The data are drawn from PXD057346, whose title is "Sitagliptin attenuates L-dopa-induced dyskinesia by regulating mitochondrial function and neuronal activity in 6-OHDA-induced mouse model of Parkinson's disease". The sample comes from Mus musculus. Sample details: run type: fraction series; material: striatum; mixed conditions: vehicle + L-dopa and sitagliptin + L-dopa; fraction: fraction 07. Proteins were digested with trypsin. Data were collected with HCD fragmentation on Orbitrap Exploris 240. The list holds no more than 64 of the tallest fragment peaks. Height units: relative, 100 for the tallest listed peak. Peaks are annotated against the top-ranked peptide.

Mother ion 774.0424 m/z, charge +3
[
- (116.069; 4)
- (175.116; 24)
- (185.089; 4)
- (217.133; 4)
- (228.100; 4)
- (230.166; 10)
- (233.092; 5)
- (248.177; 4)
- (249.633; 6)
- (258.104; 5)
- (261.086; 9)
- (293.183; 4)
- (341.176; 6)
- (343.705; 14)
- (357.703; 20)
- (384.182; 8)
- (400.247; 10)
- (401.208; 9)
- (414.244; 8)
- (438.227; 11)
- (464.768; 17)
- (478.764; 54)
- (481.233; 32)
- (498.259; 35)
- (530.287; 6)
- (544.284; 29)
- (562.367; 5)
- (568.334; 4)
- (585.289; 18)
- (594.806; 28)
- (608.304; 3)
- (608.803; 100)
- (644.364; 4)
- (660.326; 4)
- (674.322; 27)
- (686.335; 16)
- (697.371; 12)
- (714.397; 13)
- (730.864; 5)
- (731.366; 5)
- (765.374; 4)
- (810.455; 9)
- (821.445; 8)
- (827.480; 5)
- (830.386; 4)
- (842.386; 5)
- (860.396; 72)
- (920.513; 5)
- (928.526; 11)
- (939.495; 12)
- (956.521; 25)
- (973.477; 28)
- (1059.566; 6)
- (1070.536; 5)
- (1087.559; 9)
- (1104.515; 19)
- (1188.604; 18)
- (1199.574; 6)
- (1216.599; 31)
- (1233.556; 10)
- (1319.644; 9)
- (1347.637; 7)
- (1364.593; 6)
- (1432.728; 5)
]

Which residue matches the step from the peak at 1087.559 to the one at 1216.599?
The residue matching the gap of 129.040 is glutamate (E), residue mass 129.043.

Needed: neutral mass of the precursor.
2319.105 Da. Working: subtract the proton mass 1.00728 from the m/z, then multiply by 3.

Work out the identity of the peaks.
mz,ion
175.116,y1
185.089,internal SP
230.166,whole tag
233.092,internal EM-CO
249.633,y4^2+
258.104,internal QE
261.086,internal EM
293.183,b3^2+
357.703,b4^2+
384.182,y3-NH3
401.208,y3
414.244,b5^2+
478.764,b6^2+
481.233,y4-NH3
498.259,y4
544.284,b7^2+
568.334,b3-NH3
585.289,y5
608.803,b8^2+
674.322,b9^2+
686.335,y6
697.371,b4-NH3
714.397,b4
730.864,b10^2+
731.366,b10^2+ M+1
765.374,b11-H2O^2+
810.455,b5-NH3
827.480,b5
842.386,y8-H2O
860.396,y8
928.526,a6
939.495,b6-NH3
956.521,b6
973.477,y9
1059.566,a7
1070.536,b7-NH3
1087.559,b7
1104.515,y10
1188.604,a8
1199.574,b8-NH3
1216.599,b8
1233.556,y11
1319.644,a9
1347.637,b9
1364.593,y12

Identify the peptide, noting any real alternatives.
(+229.16)-RAQELEMEMLSSTSPPER
Posterior probability: 0.99